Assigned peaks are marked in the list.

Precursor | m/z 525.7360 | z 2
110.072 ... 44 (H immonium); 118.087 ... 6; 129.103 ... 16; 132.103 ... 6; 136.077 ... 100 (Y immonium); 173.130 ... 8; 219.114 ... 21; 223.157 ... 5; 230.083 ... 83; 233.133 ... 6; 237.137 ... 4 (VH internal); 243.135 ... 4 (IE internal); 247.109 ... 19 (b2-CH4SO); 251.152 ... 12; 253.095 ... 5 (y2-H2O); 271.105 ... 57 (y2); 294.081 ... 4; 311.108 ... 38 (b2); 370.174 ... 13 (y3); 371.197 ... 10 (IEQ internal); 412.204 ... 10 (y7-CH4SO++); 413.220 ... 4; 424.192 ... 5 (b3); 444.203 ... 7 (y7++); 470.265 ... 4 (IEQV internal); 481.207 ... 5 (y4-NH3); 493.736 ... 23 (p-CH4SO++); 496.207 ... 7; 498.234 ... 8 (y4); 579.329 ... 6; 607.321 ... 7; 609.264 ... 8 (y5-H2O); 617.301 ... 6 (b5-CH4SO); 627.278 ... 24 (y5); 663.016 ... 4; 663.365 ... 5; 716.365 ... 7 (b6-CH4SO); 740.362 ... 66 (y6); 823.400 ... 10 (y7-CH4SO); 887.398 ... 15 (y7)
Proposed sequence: YM(+15.99)IEQVHD (0.99)
Elemental formula: C45H67N11O16S | Explained intensity: 71% | Bond coverage: 6 of 7 | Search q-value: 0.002 | Measured neutral mass: 1049.457 Da | Stretches of unproven order: H7-D8

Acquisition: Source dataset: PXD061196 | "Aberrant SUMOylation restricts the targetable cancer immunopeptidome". Source organism: Homo sapiens. Measurement was carried out with no protease digestion. Instrument: Q Exactive, HCD.